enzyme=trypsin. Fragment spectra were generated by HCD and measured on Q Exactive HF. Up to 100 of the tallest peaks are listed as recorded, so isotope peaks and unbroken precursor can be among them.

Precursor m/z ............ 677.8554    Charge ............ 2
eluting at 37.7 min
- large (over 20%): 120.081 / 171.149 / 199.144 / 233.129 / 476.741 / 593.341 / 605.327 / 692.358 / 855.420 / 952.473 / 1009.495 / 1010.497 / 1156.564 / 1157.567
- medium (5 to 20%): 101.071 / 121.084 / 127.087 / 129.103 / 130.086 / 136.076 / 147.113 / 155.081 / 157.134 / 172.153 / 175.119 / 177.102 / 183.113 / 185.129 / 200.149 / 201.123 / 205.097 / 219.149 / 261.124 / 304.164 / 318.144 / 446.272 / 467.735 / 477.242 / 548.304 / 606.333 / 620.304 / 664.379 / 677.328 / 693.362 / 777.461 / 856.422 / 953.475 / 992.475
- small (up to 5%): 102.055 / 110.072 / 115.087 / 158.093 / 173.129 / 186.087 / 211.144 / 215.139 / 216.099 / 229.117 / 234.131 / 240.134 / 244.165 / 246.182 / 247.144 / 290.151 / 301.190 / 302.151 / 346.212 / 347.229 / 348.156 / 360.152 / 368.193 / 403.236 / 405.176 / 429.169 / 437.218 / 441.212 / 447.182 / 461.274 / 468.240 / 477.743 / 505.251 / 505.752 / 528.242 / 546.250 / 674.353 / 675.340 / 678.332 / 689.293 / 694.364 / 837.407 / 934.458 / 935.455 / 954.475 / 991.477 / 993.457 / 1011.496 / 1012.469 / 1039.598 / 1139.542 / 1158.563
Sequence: VVFGPYSGSNTVK (confidence 99%)
Modifications: none; Molecular formula: C62H95N15O19; Explained intensity: 81%; Backbone bonds with an ion: 11 of 12; Precursor neutral mass: 1353.696 Da; Stretches of unproven order: none
Interpreted peaks: 120.08 -> imm. F; 121.08 -> imm. F isotope; 127.09 -> internal GP-CO; 129.10 -> y1-H2O; 130.09 -> y1-NH3; 136.08 -> imm. Y; 147.11 -> y1; 155.08 -> internal GP; 171.15 -> a2; 172.15 -> a2 isotope; 173.13 -> internal TV-CO; 177.10 -> internal FG-CO; 183.11 -> internal TV-H2O; 199.14 -> b2; 200.15 -> b2 isotope; 201.12 -> internal TV; 205.10 -> internal FG; 216.10 -> internal NT; 219.15 -> internal VF-CO; 233.13 -> internal PY-CO; 234.13 -> internal PY-CO isotope; 246.18 -> y2; 247.14 -> internal VF; 261.12 -> internal PY; 302.15 -> internal FGP; 304.16 -> internal VFG; 318.14 -> internal GPY; 346.21 -> b3; 347.23 -> y3; 348.16 -> internal PYS; 360.15 -> internal GSNT; 403.24 -> b4; 405.18 -> internal GPYS; 461.27 -> y4; 467.74 -> y9-H2O^2+; 468.24 -> y9-H2O^2+ isotope; 476.74 -> y9^2+; 477.24 -> y9^2+ isotope; 477.74 -> y9^2+ 2nd isotope; 505.25 -> y10^2+; 505.75 -> y10^2+ isotope; 548.30 -> y5; 605.33 -> y6; 606.33 -> y6 isotope; 674.35 -> y7-H2O; 692.36 -> y7; 693.36 -> y7 isotope; 694.36 -> y7 2nd isotope; 837.41 -> y8-H2O; 855.42 -> y8; 856.42 -> y8 isotope; 934.46 -> y9-H2O; 935.46 -> y9-H2O isotope; 952.47 -> y9; 953.48 -> y9 isotope; 954.48 -> y9 2nd isotope; 991.48 -> y10-H2O; 992.48 -> y10-NH3; 1009.50 -> y10; 1010.50 -> y10 isotope; 1011.50 -> y10 2nd isotope; 1139.54 -> y11-NH3; 1156.56 -> y11; 1157.57 -> y11 isotope; 1158.56 -> y11 2nd isotope